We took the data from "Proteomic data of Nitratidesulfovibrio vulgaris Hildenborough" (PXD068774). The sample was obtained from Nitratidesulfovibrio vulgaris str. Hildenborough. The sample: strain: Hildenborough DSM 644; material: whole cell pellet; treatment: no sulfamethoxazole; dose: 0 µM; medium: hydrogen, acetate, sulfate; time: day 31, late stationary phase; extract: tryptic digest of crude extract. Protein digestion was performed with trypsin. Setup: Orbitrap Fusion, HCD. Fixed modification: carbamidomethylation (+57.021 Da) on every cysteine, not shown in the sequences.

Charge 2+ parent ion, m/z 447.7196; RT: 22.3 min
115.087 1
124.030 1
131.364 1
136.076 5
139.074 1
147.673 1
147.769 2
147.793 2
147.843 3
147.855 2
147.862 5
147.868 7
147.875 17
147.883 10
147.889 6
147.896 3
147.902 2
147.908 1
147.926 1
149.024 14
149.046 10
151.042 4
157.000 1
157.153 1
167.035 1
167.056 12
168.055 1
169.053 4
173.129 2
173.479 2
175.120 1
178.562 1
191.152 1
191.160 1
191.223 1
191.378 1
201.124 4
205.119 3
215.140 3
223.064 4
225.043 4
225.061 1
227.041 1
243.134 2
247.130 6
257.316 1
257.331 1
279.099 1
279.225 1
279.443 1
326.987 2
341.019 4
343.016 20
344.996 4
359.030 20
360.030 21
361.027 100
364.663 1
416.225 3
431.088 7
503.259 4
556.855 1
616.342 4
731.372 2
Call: YDLSPSGR
How sure: very likely
PTMs: none; Monoisotopic mass: 893.4243 Da; Mass error: +0.4 ppm; Explained intensity: 6%; Protein match: Bifunctional protein FolD (folD, Q72F91); Neutral mass: 893.425 Da; Order not shown by the fragments: P5-G7
What each peak is: {"136.076": "immonium Y", "175.120": "y1", "279.099": "b2", "416.225": "y4", "503.259": "y5", "616.342": "y6", "731.372": "y7"}